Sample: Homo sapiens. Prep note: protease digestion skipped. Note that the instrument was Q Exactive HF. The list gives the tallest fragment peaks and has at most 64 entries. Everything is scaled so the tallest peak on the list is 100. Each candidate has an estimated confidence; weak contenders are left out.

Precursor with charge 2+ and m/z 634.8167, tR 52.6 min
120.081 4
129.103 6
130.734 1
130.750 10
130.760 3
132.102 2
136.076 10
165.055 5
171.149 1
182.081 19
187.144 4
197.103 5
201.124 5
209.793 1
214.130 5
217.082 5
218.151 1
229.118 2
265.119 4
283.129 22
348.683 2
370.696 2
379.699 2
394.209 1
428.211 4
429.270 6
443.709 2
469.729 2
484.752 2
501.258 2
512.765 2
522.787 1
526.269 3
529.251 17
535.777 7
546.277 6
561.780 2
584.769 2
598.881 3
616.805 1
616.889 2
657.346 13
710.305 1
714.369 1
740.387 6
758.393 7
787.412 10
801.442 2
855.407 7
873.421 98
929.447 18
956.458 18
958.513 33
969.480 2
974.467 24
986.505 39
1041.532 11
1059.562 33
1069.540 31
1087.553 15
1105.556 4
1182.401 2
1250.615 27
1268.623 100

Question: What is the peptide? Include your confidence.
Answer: GRWEKTDLTY (0.99)

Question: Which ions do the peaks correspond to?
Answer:
1268.623,parent+
873.421,b7+
986.505,b8+
1059.562,a9+
958.513,a8+
1069.540,b9-H2O+
283.129,y2+
182.081,y1+
529.251,b4+
1087.553,b9+
657.346,b5+
136.076,imm(Y)
758.393,b6+
855.407,b7-H2O+
740.387,y6+
201.124,internal DL-CO
197.103,b2-NH3+
214.130,b2+
217.082,internal TD
265.119,y2-H2O+
428.211,b7-H2O++
370.696,y6++
501.258,a4+
379.699,b6++
484.752,b8-H2O++
229.118,internal DL
969.480,b8-NH3+

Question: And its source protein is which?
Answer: Stromelysin-3 (MMP11, P24347), residues 103 to 112.